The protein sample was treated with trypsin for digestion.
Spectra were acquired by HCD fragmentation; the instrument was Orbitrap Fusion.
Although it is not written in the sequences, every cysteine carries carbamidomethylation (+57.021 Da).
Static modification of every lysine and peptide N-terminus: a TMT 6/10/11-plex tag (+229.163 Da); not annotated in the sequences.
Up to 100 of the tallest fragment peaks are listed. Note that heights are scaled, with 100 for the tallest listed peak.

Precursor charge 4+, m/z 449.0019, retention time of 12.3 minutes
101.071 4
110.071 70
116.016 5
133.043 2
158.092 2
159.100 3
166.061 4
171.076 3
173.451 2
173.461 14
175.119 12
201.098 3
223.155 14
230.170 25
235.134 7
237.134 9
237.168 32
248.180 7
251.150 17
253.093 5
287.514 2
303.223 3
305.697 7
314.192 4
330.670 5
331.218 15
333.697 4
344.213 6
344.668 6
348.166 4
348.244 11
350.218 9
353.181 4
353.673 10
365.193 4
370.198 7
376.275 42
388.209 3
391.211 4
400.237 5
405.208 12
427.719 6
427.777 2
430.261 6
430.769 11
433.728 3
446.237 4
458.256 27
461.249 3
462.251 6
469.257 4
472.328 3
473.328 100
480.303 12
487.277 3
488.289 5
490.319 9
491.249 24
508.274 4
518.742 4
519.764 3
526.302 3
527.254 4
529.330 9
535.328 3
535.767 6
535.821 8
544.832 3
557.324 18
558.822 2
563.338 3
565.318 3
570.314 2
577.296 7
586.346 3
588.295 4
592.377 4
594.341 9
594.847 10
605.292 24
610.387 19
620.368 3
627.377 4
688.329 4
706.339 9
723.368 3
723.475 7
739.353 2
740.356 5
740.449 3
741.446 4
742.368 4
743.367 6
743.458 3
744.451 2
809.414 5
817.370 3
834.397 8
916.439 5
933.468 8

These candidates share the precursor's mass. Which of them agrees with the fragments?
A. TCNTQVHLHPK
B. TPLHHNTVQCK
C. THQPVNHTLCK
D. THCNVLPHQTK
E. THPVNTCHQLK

Option: A; peptide: TCNTQVHLHPK. The b and y ion matches total 16 for A, 3 for B, 2 for C, 2 for D and 3 for E.

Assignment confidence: 0.99
Identified fragments: 101.071 = imm(Q) | 110.071 = imm(H) | 133.043 = imm(C(cam)) | 223.155 = internal-HL-CO | 230.170 = tag ion | 237.134 = internal-VH | 237.168 = y2 2+ | 251.150 = internal-HL | 287.514 = y5 3+ | 303.223 = a1 | 305.697 = y3 2+ | 331.218 = b1 | 350.218 = internal-VHL | 365.193 = internal-QVH | 376.275 = y1 | 388.209 = internal-HLH | 430.769 = y5 2+ | 473.328 = y2 | 480.303 = y6 2+ | 487.277 = internal-VHLH | 491.249 = b2 | 527.254 = b7-NH3 2+ | 535.767 = b7 2+ | 535.821 = y7-NH3 2+ | 577.296 = a3 | 586.346 = y8-NH3 2+ | 592.377 = y3-H2O | 605.292 = b3 | 610.387 = y3 | 688.329 = b4-H2O | 706.339 = b4 | 723.475 = y4 | 817.370 = b5-NH3 | 834.397 = b5 | 916.439 = b6-NH3 | 933.468 = b6